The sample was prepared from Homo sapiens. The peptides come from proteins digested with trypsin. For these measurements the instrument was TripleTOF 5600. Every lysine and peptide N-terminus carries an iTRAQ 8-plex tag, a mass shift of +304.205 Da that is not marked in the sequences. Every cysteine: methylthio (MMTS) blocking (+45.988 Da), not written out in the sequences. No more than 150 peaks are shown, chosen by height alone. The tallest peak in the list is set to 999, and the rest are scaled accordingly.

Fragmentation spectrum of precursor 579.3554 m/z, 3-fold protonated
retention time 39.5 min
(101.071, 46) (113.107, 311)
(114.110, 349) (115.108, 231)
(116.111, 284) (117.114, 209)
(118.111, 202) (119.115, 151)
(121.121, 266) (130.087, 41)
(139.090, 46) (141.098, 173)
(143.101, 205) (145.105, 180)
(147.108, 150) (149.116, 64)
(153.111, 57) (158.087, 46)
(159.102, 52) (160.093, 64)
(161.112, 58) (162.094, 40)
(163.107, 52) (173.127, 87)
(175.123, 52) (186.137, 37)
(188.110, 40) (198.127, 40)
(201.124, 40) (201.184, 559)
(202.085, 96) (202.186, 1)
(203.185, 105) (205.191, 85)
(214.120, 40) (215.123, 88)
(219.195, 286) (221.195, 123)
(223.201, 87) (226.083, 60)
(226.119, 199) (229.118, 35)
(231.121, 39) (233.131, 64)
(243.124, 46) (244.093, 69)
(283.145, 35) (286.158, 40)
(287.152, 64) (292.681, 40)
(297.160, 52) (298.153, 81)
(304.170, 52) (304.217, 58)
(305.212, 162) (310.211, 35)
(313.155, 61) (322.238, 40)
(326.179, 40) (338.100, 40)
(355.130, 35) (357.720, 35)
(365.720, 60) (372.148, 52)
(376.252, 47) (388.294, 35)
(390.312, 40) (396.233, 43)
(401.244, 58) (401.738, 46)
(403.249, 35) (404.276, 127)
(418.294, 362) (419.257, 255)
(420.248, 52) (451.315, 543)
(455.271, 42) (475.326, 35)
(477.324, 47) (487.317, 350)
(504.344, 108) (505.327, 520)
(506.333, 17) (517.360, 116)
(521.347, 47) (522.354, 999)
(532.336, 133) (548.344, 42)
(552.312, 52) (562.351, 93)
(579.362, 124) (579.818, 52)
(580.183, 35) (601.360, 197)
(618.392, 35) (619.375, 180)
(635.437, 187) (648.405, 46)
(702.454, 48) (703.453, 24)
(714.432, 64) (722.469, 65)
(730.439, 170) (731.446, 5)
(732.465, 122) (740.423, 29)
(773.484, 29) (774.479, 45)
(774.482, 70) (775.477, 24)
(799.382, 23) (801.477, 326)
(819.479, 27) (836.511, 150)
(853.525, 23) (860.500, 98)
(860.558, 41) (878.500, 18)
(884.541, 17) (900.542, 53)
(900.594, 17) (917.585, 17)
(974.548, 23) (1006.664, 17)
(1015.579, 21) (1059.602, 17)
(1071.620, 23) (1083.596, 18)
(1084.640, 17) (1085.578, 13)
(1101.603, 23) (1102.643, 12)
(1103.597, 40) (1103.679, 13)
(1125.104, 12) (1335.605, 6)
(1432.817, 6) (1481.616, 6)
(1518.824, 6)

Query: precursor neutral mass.
The calculation (m/z − 1.00728) × 3 returns 1735.044 Da.

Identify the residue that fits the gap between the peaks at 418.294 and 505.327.
The gap equals 87.033 and corresponds to serine (S), which has a residue mass of 87.032.

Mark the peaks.
451.315 (y1 +K); 522.354 (y2 +A); 635.437 (y3 +I); 722.469 (y4 +S); 836.511 (y5 +N); 418.294 (b1 +L); 505.327 (b2 +S); 730.439 (b4 +PQ); 801.477 (b5 +A); 900.542 (b6 +V); 504.344 (y2-H2O); 819.479 (y5-NH3); 487.317 (b2-H2O); 773.484 (a5); 101.071 (imm Q); 305.212 (intact tag); 113.107 (tag reporter); 114.110 (tag reporter); 115.108 (tag reporter); 116.111 (tag reporter); 117.114 (tag reporter); 118.111 (tag reporter); 119.115 (tag reporter); 121.121 (tag reporter); 506.333 (b2 iso1); 731.446 (b4 iso1)

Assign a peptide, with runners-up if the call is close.
* LSPQAVNSIAK (confidence 99%)

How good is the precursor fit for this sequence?
theoretical_mz=579.3557; error=-0.6 ppm.

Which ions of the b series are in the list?
b1, b2, b4, b5 and b6.

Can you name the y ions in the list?
y1, y2, y3, y4 and y5.